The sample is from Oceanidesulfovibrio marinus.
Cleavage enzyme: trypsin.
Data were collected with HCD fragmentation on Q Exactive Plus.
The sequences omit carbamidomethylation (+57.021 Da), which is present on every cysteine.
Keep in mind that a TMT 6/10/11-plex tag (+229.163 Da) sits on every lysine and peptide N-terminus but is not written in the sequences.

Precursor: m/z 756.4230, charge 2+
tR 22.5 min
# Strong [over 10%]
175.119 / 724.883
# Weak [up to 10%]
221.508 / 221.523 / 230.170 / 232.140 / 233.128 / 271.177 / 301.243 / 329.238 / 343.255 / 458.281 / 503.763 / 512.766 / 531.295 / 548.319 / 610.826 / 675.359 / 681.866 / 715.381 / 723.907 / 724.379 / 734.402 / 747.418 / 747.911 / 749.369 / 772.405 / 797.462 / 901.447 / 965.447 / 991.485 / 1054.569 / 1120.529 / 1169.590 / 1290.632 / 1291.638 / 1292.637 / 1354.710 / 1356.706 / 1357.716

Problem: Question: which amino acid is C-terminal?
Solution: It is arginine (R).

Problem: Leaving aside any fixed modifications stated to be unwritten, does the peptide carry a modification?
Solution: None.

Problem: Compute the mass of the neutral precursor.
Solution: 1510.831 Da, i.e. (m/z − 1.00728) × 2.

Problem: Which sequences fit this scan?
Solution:
* LDQEHTALTVR (0.99)

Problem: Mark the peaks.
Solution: {"175.119": "y1", "458.281": "b2", "230.170": "cleaved tag", "1054.569": "y9", "747.418": "prec-H2O^2", "747.911": "prec-NH3^2", "610.826": "b9-H2O^2", "343.255": "b1", "797.462": "y7", "1169.590": "y10", "512.766": "b7^2", "715.381": "b4", "271.177": "y5-H2O^2", "503.763": "b7-H2O^2"}

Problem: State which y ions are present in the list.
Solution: y1, y7, y9 and y10.